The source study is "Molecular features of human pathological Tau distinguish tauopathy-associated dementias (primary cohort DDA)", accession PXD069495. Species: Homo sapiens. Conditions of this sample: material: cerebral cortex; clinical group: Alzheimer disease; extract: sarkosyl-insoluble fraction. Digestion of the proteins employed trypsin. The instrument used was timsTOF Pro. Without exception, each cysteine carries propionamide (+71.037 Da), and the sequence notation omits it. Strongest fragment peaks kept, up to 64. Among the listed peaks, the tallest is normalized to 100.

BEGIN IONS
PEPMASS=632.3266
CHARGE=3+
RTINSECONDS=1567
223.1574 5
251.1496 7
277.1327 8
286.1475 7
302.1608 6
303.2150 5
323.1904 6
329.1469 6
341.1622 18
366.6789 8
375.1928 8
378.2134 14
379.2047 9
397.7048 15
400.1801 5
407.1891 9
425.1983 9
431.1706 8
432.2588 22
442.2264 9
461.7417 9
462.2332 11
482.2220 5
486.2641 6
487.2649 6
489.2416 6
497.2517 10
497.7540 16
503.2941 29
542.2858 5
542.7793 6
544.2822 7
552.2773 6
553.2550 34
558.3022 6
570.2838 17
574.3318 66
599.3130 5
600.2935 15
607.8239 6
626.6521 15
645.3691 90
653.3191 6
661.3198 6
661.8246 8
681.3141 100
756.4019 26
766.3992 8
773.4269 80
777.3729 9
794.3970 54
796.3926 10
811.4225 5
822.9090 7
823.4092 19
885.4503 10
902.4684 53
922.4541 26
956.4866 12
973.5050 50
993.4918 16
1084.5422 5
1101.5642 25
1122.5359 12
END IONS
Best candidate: HLCQQLQAEQAAAEKR, almost certain, 99%
Modifications: only the fixed ones
Monoisotopic mass: 1893.9479 Da
Error: +5.3 ppm
Organism: Homo sapiens
Measured neutral mass: 1893.958 Da
Stretches of unproven order: H1-L2, K15-R16
Interpreted peaks: b5 = 681.3141 | y6 = 645.3691 | y7 = 773.4269 | y5 = 574.3318 | b6 = 794.3970 | y8 = 902.4684 | y9 = 973.5050 | b4 = 553.2550 | y4 = 503.2941 | y7-NH3 = 756.4019 | b7 = 922.4541 | y10 = 1101.5642 | y3 = 432.2588 | b5^2 = 341.1622 | b8 = 993.4918 | b6^2 = 397.7048 | prec-NH3^3 = 626.6521 | y7-H2O^2 = 378.2134 | b9 = 1122.5359 | y9-NH3 = 956.4866 | y8-NH3 = 885.4503 | b8^2 = 497.2517 | b3-H2O = 407.1891 | b3 = 425.1983 | b6-NH3 = 777.3729 | LQAE internal = 442.2264 | CQQ internal = 431.1706 | b11^2 M+1 = 661.8246 | b4^2 = 277.1327 | a6 = 766.3992 | y14^2 = 822.9090 | b2 = 251.1496 | b11^2 = 661.3198 | QAE internal = 329.1469 | y4-NH3 = 486.2641 | a5 = 653.3191 | y10-NH3^2 = 542.7793 | y6^2 = 323.1904 | y11^2 = 607.8239 | y2 = 303.2150 | AEQA internal = 400.1801 | y10-H2O^2 = 542.2858 | y10-NH3 = 1084.5422 | a2 = 223.1574 | y11-NH3^2 = 599.3130